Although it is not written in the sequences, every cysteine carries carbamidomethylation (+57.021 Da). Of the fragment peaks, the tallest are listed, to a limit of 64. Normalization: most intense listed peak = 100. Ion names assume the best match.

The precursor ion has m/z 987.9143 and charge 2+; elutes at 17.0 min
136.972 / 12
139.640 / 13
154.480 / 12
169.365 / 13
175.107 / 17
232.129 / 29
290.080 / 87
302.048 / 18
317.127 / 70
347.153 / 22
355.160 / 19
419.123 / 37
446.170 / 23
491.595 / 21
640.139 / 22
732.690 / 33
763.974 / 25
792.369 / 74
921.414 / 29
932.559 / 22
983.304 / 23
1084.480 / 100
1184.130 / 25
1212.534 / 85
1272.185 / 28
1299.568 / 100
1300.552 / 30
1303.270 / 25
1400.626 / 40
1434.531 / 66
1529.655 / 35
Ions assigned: no assignments
First choice: unknown

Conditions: The sample comes from Homo sapiens. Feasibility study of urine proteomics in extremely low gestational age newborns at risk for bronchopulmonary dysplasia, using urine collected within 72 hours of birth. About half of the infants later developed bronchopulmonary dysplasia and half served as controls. Conditions of this sample: material: urine; time: within 72 hours of birth; extract: MStern Blotting tryptic digest. Proteins were subjected to digestion with trypsin. These are HCD spectra acquired on Q Exactive.